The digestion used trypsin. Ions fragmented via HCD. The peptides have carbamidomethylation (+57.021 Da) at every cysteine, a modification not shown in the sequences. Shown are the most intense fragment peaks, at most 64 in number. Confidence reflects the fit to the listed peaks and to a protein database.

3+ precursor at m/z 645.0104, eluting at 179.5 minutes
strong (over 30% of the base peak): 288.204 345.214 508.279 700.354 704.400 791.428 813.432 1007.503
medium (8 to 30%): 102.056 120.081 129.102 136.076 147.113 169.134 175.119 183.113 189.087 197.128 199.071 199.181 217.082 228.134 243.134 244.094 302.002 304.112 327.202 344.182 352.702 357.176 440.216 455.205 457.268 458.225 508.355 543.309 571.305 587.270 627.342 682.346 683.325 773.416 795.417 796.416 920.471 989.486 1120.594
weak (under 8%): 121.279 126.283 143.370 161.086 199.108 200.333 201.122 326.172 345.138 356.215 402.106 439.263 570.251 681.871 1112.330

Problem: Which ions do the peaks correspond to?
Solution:
147.11: y1 +K
345.21: y3 +PT
508.28: y4 +Y
704.40: y6 +PV
352.70: y6^2
791.43: y7 +S
920.47: y8 +E
1007.50: y9 +S
1120.59: y10 +L
228.13: b2 +IN
357.18: b3 +E
458.23: b4 +T
571.31: b5 +L
700.35: b6 +E
813.43: b7 +L
129.10: y1-H2O
327.20: y3-H2O
773.42: y7-H2O
989.49: y9-H2O
440.22: b4-H2O
682.35: b6-H2O
683.33: b6-NH3
795.42: b7-H2O
796.42: b7-NH3
169.13: internal-PV-CO
183.11: internal-LS-H2O
189.09: internal-SE-CO
197.13: internal-PV
199.07: internal-SE-H2O
199.11: internal-PT
201.12: internal-LS
217.08: internal-SE
243.13: internal-LE
244.09: internal-NE
304.11: internal-SES
326.17: internal-ETL-H2O
344.18: internal-ETL
345.14: internal-NET
457.27: internal-TLEL
102.06: imm(E)
136.08: imm(Y)

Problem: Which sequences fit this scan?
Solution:
#1 INETLELLSESPVYPTK | 0.99